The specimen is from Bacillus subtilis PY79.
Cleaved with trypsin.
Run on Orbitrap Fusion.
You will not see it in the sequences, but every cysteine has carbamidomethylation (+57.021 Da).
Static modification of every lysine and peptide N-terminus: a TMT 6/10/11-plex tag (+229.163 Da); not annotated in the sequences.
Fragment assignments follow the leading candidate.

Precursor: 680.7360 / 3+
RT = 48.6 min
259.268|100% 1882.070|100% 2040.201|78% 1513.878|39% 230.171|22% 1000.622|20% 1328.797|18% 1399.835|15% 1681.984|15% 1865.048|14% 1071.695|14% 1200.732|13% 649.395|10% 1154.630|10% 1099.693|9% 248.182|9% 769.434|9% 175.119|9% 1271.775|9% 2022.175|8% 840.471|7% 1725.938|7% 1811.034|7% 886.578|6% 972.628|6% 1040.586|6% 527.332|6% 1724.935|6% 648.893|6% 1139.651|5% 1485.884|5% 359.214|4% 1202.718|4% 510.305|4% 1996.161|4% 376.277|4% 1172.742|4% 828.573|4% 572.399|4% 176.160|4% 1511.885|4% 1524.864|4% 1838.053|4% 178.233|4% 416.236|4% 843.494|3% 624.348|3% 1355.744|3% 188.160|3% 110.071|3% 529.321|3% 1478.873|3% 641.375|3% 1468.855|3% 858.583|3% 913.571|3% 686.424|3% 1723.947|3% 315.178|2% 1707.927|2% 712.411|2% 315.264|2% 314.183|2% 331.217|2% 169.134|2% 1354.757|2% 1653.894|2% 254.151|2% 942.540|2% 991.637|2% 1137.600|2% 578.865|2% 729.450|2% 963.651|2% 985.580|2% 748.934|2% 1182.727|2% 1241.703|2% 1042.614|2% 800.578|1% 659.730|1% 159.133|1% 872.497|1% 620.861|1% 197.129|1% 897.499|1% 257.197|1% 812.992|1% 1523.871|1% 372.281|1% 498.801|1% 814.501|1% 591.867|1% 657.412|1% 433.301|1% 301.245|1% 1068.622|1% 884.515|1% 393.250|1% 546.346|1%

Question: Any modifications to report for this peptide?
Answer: No reportable modification.

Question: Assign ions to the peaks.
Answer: 175.119 y1, 527.332 y5, 641.375 y6, 712.411 y7, 769.434 y8, 840.471 y9, 1040.586 y11, 1154.630 y12, 1511.885 y13, 812.992 y14 2+, 1681.984 y15, 359.214 b1, 416.236 b2, 529.321 b3, 886.578 b4, 1000.622 b5, 1099.693 b6, 1200.732 b7, 1271.775 b8, 1328.797 b9, 1399.835 b10, 1513.878 b11, 314.183 y3-NH3, 510.305 y5-NH3, 624.348 y6-NH3, 1137.600 y12-NH3, 1182.727 b7-H2O, 591.867 b7-H2O 2+, 748.934 b11-NH3 2+, 331.217 a1, 858.583 a4, 972.628 a5, 1071.695 a6, 1172.742 a7, 1485.884 a11, 2040.201 precursor, 254.151 PVG internal, 230.171 intact tag

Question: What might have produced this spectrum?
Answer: EGLKNVTAGANPVGVR
How sure: 99%
Alternative assignments: none in contention

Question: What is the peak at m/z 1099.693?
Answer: The peak at m/z 1099.693 belongs to b6, i.e. the first 6 residues (EGLKNV), charge 1+.